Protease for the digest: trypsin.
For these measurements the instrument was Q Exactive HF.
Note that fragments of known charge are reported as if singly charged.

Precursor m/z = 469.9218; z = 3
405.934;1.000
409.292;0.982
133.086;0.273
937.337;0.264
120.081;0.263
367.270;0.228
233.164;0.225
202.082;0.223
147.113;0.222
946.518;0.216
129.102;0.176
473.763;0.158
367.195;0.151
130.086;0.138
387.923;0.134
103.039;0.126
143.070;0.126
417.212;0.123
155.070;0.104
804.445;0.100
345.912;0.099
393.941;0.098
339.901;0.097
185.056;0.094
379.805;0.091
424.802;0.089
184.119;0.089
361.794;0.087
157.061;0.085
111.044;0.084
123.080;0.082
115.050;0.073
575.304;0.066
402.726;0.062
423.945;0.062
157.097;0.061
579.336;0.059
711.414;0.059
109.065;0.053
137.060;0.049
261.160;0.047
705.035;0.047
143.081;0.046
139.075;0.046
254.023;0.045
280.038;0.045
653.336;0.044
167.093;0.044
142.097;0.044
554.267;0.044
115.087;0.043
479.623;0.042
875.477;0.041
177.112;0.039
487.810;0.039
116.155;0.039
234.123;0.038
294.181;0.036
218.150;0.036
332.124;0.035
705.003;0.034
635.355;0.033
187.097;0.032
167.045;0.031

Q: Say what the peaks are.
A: y1 (147.113) | y2 (218.150) | y5 (575.304) | y7 (804.445) | y7^2+ (402.726) | y8 (875.477) | y9 (946.518) | y9^2+ (473.763) | b2 (202.082) | y1-H2O (129.102) | y1-NH3 (130.086) | b2-NH3 (185.056) | b3-NH3 (332.124) | imm F (120.081)

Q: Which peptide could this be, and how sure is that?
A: SNFIAATKDELAK (confidence 99%)